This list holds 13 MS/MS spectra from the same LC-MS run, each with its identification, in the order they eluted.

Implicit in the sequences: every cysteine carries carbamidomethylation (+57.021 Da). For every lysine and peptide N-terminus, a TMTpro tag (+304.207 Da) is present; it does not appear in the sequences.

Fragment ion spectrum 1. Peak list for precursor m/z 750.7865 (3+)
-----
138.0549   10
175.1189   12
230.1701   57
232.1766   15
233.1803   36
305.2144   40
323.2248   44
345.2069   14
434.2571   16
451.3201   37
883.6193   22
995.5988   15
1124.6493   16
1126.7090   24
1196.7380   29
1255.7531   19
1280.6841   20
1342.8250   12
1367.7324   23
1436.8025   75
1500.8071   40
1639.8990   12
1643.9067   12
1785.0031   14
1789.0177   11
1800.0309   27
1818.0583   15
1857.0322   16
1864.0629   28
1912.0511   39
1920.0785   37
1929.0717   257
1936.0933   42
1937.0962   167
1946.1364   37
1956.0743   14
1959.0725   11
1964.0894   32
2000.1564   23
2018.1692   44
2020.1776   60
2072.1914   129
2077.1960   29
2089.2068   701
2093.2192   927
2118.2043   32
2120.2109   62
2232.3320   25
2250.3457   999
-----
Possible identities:
#1 EKEENEKK [90%]
Mass error: +0.1 ppm
Bonds covered: 5 of 7
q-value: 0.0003
Identified fragments:
2250.3457	parent+
305.2144	cleaved tag
451.3201	y1+
1800.0309	b7+
1126.7090	y4+
1367.7324	b6+
883.6193	y2+
1255.7531	y5+
1124.6493	b4+
434.2571	b1+
995.5988	b3+

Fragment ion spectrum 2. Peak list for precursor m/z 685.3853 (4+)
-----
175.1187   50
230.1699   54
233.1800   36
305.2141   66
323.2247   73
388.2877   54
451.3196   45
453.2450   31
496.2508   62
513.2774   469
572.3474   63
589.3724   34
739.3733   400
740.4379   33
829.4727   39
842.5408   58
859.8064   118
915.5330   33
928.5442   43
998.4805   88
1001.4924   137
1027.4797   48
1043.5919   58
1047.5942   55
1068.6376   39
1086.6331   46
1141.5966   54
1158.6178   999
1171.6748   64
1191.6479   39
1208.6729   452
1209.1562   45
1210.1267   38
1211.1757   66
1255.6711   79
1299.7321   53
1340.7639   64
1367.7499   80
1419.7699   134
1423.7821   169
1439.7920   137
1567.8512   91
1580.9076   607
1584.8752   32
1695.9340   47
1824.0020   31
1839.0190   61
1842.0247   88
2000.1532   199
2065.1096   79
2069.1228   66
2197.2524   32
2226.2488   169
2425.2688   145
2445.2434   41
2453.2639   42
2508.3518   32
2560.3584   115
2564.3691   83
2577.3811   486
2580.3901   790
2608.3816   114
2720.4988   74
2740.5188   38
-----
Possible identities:
#1 RQPAASQDPLAQKPEPPGSR [99%]
Mass error: +0.0 ppm
Bonds covered: 10 of 19
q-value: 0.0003
Identified fragments:
1158.6178	b8+
1580.9076	y12+
513.2774	y5+
739.3733	y7+
2000.1532	b13+
2226.2488	b15+
1439.7920	b11+
1567.8512	b12+
1255.6711	b9+
305.2141	cleaved tag
1171.6748	y8+
572.3474	b2-NH3+
496.2508	y5-NH3+
842.5408	int PLAQK
1043.5919	b7+
1141.5966	b8-NH3+
1299.7321	y9+
175.1187	y1+
1695.9340	y13+
589.3724	b2+
740.4379	b4-NH3+
915.5330	b6+
1824.0020	y14+

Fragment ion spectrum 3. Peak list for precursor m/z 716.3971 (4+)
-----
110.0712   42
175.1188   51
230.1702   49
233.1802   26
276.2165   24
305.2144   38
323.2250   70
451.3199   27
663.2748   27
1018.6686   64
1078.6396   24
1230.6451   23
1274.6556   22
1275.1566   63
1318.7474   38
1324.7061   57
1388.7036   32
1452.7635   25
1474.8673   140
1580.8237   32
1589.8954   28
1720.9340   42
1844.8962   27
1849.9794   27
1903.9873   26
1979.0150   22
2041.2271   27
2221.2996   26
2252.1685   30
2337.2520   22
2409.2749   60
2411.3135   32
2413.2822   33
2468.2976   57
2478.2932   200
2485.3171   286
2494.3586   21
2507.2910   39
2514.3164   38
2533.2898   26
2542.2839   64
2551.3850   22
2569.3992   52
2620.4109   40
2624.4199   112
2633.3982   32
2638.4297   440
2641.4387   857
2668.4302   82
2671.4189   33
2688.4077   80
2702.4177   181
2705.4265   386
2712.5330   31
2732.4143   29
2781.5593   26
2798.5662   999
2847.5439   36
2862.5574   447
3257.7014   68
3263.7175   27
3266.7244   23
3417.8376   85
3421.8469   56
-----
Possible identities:
#1 M[Oxidation]KEEMDGAQAELNALKR [90%]
Mass error: +1.1 ppm
Bonds covered: 8 of 16
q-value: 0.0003
Identified fragments:
2862.5574	parent+
1474.8673	y11+
1018.6686	y6+
1324.7061	b6-CH4SO+
175.1188	y1+
1720.9340	y13+
305.2144	cleaved tag
2671.4189	b16-NH3+
2411.3135	y16+
1388.7036	b6+
1580.8237	b9-CH4SO+
1589.8954	y12+
1849.9794	y14+
1844.8962	b11+
1452.7635	b8-CH4SO+
1078.6396	b4-CH4SO+
1979.0150	y15+

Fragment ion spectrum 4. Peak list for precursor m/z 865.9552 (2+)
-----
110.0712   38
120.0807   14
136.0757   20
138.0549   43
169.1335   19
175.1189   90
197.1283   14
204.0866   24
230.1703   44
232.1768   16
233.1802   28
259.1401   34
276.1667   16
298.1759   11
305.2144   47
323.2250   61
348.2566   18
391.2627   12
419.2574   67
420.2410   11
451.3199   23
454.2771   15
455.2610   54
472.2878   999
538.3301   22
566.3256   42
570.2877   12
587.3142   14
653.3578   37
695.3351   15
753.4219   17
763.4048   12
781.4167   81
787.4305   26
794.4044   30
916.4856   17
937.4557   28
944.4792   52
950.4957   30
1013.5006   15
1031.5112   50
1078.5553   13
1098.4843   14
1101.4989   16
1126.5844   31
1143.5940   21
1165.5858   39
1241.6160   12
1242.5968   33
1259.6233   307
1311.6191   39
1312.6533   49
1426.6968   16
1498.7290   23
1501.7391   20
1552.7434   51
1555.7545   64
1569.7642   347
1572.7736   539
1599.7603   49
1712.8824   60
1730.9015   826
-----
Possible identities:
#1 NFSQYSIDPVTR [99%]
Mass error: -0.1 ppm
Bonds covered: 10 of 11
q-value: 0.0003
Identified fragments:
472.2878	y4+
1730.9015	parent+
1259.6233	b8+
175.1189	y1+
781.4167	b4+
419.2574	b1+
455.2610	y4-NH3+
944.4792	b5+
1031.5112	b6+
1312.6533	y11+
305.2144	cleaved tag
566.3256	b2+
1165.5858	y10+
653.3578	b3+
259.1401	y2-NH3+
1242.5968	b8-NH3+
1126.5844	b7-H2O+
950.4957	y8+
787.4305	y7+
538.3301	a2+
136.0757	imm Y
169.1335	int PV-CO
916.4856	a5+
753.4219	a4+
276.1667	y2+
454.2771	y4-H2O+
1013.5006	b6-H2O+
587.3142	y5+
197.1283	int PV
120.0807	imm F
1078.5553	y9+
763.4048	b4-H2O+
391.2627	a1+
570.2877	y5-NH3+
1241.6160	b8-H2O+
298.1759	int PVT

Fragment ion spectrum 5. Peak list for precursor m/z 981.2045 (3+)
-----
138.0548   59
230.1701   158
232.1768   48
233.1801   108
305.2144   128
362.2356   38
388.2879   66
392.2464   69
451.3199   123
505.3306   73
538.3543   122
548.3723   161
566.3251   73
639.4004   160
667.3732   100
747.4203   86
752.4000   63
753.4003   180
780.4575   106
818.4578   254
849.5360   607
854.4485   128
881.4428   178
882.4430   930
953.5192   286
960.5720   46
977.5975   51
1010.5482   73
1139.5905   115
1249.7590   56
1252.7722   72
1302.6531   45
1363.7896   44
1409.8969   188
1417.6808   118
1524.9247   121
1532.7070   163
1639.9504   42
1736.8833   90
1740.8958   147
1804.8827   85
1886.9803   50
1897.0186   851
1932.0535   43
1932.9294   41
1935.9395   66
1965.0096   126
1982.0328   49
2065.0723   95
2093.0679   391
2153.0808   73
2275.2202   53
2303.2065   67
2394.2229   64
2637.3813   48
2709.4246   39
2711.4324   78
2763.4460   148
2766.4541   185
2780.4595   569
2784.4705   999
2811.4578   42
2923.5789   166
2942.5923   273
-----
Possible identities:
#1 GGFTLTEEYDDKQPLTSK [99%]
Mass error: +0.5 ppm
Bonds covered: 14 of 17
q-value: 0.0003
Identified fragments:
849.5360	y5+
2093.0679	b13+
1409.8969	y7+
1532.7070	b11+
639.4004	y3+
305.2144	cleaved tag
1965.0096	b12+
451.3199	y1+
538.3543	y2+
1524.9247	y8+
1417.6808	b10+
1139.5905	b8+
780.4575	b5+
667.3732	b4+
2065.0723	a13+
566.3251	b3+
1010.5482	b7+
2303.2065	b15+
2275.2202	y14+
977.5975	y6+
960.5720	y6-NH3+
1302.6531	b9+
1932.0535	y11+
1639.9504	y9+
362.2356	b1+

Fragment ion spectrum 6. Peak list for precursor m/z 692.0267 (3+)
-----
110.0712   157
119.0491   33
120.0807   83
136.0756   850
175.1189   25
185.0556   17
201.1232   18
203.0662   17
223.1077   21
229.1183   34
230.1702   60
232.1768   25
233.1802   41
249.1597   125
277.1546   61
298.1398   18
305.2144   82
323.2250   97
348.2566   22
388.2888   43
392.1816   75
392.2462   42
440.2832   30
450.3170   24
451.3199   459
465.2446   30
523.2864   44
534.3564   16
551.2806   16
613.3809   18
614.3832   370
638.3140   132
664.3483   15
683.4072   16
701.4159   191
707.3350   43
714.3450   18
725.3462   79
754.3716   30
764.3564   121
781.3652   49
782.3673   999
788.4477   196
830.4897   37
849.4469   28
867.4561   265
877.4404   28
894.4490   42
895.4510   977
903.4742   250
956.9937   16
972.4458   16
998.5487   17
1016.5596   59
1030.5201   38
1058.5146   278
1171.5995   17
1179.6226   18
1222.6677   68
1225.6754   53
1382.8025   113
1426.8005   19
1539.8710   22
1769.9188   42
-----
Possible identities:
#1 SMDSGIYLDSSYK [99%]
Mass error: -0.1 ppm
Bonds covered: 12 of 12
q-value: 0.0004
Identified fragments:
782.3673	b5+
895.4510	b6+
136.0756	imm Y
451.3199	y1+
614.3832	y2+
1058.5146	b7+
867.4561	a6+
903.4742	y5+
788.4477	y4+
701.4159	y3+
638.3140	b3+
249.1597	int IY-CO
764.3564	b5-H2O+
305.2144	cleaved tag
725.3462	b4+
392.1816	int YLD
277.1546	int IY
1016.5596	y6+
523.2864	b2+
707.3350	b4-H2O+
392.2462	b1+
1030.5201	a7+
229.1183	int LD
754.3716	a5+
877.4404	b6-H2O+
1179.6226	y7+
201.1232	int LD-CO
203.0662	int DS
1171.5995	b8+
998.5487	y6-H2O+
185.0556	int DS-H2O
683.4072	y3-H2O+

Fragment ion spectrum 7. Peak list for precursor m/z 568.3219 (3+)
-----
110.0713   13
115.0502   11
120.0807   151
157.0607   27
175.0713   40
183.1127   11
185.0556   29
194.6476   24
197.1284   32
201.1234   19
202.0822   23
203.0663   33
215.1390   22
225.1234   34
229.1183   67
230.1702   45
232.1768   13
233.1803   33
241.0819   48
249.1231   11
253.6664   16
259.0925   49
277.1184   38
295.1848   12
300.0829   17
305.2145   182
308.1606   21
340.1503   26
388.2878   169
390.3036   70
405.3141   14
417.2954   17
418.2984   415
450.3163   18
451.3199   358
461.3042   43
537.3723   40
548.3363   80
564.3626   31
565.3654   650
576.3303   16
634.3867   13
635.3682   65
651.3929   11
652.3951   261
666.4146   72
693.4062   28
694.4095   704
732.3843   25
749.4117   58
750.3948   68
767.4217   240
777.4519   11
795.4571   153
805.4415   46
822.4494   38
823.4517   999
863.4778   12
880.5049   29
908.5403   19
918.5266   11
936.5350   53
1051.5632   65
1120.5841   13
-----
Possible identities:
#1 LFEELDSNK [99%]
Mass error: +0.2 ppm
Bonds covered: 7 of 8
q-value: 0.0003
Identified fragments:
823.4517	b4+
694.4095	b3+
565.3654	b2+
418.2984	b1+
451.3199	y1+
652.3951	y3+
767.4217	y4+
305.2145	cleaved tag
795.4571	a4+
120.0807	imm F
548.3363	y2-NH3+
666.4146	a3+
390.3036	a1+
750.3948	y4-NH3+
229.1183	int LD
1051.5632	b6+
635.3682	y3-NH3+
749.4117	y4-H2O+
936.5350	b5+
259.0925	int EE
241.0819	int EE-H2O
805.4415	b4-H2O+
537.3723	a2+
175.0713	int DS-CO
277.1184	int FE
203.0663	int DS
880.5049	y5+
185.0556	int DS-H2O
202.0822	int SN
201.1234	int LD-CO
908.5403	a5+
634.3867	y3-H2O+
1120.5841	b7-H2O+
863.4778	y5-NH3+
249.1231	int FE-CO
918.5266	b5-H2O+

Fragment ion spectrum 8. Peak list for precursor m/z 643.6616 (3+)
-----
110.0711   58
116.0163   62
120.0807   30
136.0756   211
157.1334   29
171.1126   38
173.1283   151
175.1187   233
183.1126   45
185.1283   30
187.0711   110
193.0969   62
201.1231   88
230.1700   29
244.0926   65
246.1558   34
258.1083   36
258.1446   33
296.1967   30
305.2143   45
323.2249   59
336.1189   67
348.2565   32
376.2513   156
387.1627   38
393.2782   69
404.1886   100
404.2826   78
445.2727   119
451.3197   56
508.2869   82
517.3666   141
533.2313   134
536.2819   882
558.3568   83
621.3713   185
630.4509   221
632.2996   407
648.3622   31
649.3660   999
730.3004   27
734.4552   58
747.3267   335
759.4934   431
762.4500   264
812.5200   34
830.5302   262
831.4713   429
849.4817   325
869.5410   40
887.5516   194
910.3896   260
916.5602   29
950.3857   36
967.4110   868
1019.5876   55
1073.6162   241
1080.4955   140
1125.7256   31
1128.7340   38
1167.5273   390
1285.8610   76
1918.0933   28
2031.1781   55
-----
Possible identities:
#1 ACLISLGYDVENDR [99%]
Mass error: -0.2 ppm
Bonds covered: 12 of 13
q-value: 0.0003
Identified fragments:
649.3660	b3+
536.2819	b2+
967.4110	y8+
831.4713	b5-H2O+
632.2996	y5+
1167.5273	y10+
747.3267	y6+
849.4817	b5+
762.4500	b4+
910.3896	y7+
175.1187	y1+
136.0756	imm Y
621.3713	a3+
376.2513	b1+
173.1283	int IS-CO
1080.4955	y9+
533.2313	y4+
404.1886	y3+
201.1231	int IS
508.2869	a2+
336.1189	int GYD
244.0926	int EN
734.4552	a4+
1019.5876	b7+
183.1126	int IS-H2O
305.2143	cleaved tag
387.1627	y3-NH3+
171.1126	int LG
950.3857	y8-NH3+
258.1446	int SLG
348.2565	a1+
730.3004	y6-NH3+

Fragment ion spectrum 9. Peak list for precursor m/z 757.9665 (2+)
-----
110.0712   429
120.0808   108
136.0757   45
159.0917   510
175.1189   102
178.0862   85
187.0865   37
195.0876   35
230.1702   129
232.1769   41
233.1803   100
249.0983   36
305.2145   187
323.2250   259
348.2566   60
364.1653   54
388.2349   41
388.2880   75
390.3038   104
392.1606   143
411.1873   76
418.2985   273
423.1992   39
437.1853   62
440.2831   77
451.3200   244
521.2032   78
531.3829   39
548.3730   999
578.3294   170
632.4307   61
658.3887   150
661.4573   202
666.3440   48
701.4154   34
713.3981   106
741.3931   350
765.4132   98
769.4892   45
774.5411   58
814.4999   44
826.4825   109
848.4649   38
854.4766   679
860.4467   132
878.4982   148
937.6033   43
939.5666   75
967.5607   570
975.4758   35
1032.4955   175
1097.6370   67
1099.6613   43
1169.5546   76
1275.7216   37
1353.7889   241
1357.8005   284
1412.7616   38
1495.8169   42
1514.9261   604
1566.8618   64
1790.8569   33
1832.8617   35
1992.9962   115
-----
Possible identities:
#1 LCYLLPK [99%]
Mass error: -0.2 ppm
Bonds covered: 6 of 6
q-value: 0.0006
Identified fragments:
548.3730	y2+
854.4766	b4+
1514.9261	parent+
967.5607	b5+
741.3931	b3+
418.2985	b1+
451.3200	y1+
661.4573	y3+
305.2145	cleaved tag
578.3294	b2+
826.4825	a4+
713.3981	a3+
390.3038	a1+
939.5666	a5+
1097.6370	y6+
437.1853	int CYL
774.5411	y4+
136.0757	imm Y
937.6033	y5+

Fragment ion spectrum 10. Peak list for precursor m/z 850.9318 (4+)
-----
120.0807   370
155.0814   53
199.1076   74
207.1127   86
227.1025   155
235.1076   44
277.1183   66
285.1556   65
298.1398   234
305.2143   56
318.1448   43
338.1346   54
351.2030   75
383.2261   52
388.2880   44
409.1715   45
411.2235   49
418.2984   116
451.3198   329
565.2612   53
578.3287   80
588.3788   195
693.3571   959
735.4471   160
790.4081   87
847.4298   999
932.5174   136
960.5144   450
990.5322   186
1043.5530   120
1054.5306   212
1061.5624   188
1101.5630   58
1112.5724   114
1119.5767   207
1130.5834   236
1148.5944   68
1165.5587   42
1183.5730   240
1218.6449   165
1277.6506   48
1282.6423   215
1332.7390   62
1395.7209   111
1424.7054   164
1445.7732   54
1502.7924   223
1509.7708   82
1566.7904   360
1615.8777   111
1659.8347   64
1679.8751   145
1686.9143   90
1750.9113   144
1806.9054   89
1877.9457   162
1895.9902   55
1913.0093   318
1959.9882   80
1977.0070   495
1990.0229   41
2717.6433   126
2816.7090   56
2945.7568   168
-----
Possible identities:
#1 ICDPGLTSFEPEALGNLVEGM[Oxidation]DFHK [99%]
Mass error: +0.1 ppm
Bonds covered: 20 of 24
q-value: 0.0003
Identified fragments:
847.4298	b5+
693.3571	b3+
1977.0070	y15+
960.5144	b6+
120.0807	imm F
1566.7904	y11+
451.3198	y1+
1913.0093	y15-CH4SO+
1183.5730	y7+
1130.5834	b8-H2O+
298.1398	int PEA
1502.7924	y11-CH4SO+
1282.6423	y8+
1054.5306	y6+
1119.5767	y7-CH4SO+
588.3788	y2+
1061.5624	b7+
990.5322	y6-CH4SO+
1218.6449	y8-CH4SO+
1424.7054	b10+
735.4471	y3+
227.1025	int EP
1679.8751	y12+
1750.9113	y13+
932.5174	a6+
1043.5530	b7-H2O+
418.2984	b1+
1395.7209	y9+
1615.8777	y12-CH4SO+
1686.9143	y13-CH4SO+
790.4081	b4+
207.1127	int SF-CO
1509.7708	y10+
578.3287	b2+
1959.9882	y15-NH3+
199.1076	int EP-CO
1148.5944	b8+
277.1183	int FE
285.1556	int LGN
305.2143	cleaved tag
1445.7732	y10-CH4SO+
155.0814	int PG
411.2235	int PEAL
1277.6506	y20++
235.1076	int SF
1165.5587	y7-H2O+

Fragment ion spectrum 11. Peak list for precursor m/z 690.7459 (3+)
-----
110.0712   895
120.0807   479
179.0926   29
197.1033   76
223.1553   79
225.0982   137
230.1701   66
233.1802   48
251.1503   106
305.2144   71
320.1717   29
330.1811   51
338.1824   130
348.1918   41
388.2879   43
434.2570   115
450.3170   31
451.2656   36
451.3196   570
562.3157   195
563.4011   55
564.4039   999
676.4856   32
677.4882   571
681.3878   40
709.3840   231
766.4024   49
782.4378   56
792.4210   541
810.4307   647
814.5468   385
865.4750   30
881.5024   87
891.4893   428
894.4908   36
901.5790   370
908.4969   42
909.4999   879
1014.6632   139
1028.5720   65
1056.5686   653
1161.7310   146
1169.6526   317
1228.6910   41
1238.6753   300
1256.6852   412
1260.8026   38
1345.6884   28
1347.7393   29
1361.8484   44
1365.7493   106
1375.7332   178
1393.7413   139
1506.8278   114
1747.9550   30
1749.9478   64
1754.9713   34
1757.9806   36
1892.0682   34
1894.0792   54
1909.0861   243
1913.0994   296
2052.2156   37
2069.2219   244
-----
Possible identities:
#1 EQFTVFLSHLLK [99%]
Mass error: -0.6 ppm
Bonds covered: 11 of 11
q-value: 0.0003
Identified fragments:
564.4039	y2+
110.0712	imm H
909.4999	b5+
1056.5686	b6+
810.4307	b4+
677.4882	y3+
451.3196	y1+
792.4210	b4-H2O+
120.0807	imm F
891.4893	b5-H2O+
1256.6852	b8+
814.5468	y4+
901.5790	y5+
1169.6526	b7+
1238.6753	b8-H2O+
709.3840	b3+
562.3157	b2+
1375.7332	b9-H2O+
1161.7310	y7+
1393.7413	b9+
1014.6632	y6+
225.0982	int SH
338.1824	int LSH
434.2570	b1+
1506.8278	b10+
251.1503	int HL
1365.7493	a9+
881.5024	a5+
223.1553	int HL-CO
197.1033	int SH-CO
305.2144	cleaved tag
1028.5720	a6+
782.4378	a4+
330.1811	int FTV-H2O
1361.8484	y9+
1228.6910	a8+
348.1918	int FTV
681.3878	a3+
1260.8026	y8+
451.2656	int LSHL
320.1717	int LSH-H2O

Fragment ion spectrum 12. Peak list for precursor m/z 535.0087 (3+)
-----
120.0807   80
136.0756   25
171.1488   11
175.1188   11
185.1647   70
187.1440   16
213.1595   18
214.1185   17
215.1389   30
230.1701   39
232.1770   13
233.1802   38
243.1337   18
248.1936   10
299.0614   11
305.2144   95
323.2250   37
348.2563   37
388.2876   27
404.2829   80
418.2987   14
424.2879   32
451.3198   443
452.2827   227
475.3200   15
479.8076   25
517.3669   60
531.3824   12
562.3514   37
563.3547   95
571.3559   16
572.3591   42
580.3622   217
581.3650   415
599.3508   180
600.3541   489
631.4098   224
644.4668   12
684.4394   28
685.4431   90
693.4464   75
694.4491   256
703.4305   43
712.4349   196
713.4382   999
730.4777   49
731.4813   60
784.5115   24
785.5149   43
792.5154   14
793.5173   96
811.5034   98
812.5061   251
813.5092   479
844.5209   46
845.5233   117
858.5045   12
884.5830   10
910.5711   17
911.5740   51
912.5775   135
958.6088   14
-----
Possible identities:
#1 FFLVVIEK [99%]
Mass error: +0.0 ppm
Bonds covered: 7 of 7
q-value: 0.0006
Identified fragments:
451.3198	y1+
452.2827	b1+
580.3622	y2+
712.4349	b3+
599.3508	b2+
811.5034	b4+
305.2144	cleaved tag
120.0807	imm F
693.4464	y3+
562.3514	y2-H2O+
424.2879	a1+
684.4394	a3+
910.5711	b5+
571.3559	a2+
792.5154	y4+

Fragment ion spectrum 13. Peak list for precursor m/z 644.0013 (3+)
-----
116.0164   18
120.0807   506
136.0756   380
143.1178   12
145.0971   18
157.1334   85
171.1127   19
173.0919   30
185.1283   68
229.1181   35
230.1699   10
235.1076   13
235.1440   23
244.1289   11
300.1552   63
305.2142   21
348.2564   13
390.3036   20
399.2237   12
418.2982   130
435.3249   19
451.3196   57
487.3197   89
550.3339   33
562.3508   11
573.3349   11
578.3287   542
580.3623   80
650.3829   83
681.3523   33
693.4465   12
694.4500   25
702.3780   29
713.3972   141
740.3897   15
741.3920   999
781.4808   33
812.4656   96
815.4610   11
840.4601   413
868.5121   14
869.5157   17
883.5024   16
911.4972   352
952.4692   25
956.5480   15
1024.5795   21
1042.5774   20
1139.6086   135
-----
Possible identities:
#1 DFNVGDYIEAVLDR [90%]
Mass error: +0.8 ppm
Bonds covered: 5 of 13
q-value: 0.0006
Identified fragments:
120.0807	imm F
136.0756	imm Y
300.1552	int EAV
681.3523	b3+
702.3780	y6+
952.4692	b6+
305.2142	cleaved tag
399.2237	int AVLD
573.3349	y5+
815.4610	y7+

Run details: Sample organism: Rattus norvegicus. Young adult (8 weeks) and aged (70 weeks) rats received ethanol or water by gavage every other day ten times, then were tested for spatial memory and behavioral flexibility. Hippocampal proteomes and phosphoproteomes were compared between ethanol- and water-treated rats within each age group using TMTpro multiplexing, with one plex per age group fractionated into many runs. The proteins had been digested by trypsin. The instrument used was Q Exactive HF.